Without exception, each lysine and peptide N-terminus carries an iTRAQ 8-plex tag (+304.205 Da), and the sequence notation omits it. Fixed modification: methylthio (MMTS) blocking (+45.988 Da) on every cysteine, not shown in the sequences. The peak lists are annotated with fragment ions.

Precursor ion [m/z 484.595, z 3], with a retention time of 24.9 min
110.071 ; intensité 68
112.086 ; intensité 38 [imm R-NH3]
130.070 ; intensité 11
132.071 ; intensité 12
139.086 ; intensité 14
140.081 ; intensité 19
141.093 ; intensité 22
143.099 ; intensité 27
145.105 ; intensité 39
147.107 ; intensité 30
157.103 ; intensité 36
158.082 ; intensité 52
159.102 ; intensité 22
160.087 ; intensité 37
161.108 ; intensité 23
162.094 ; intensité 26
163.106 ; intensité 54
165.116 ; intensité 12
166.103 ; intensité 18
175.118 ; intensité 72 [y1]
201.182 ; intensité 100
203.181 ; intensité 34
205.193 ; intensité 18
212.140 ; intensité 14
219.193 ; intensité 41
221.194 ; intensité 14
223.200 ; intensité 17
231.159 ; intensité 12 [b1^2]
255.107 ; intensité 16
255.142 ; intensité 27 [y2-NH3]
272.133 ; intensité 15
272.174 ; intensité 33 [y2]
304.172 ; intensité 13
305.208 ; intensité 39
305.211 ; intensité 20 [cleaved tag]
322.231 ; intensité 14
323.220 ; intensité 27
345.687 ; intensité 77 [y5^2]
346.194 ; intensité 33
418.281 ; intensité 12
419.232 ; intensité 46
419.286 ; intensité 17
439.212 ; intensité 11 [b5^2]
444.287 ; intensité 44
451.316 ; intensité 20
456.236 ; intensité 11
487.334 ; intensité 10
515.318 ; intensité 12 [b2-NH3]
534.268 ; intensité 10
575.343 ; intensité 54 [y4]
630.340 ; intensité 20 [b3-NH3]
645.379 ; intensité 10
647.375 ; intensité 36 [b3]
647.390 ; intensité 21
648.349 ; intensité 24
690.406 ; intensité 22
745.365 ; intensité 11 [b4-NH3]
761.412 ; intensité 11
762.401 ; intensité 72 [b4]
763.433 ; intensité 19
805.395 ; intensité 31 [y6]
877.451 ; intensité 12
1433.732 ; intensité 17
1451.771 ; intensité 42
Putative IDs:
#1 RADDDRFPR (near certain, 99%)
Formula: C54[13C]7H98N21[15N]O19
Share of listed intensity explained: 29%
Bonds covered: 6 of 8
Organism: Homo sapiens

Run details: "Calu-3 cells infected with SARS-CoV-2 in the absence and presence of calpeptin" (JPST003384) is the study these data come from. In terms of species, the sample is from Homo sapiens. Conditions of this sample: strain: Calu-3; material: cells. Peptides were generated by digestion with trypsin. The data come from TripleTOF 5600.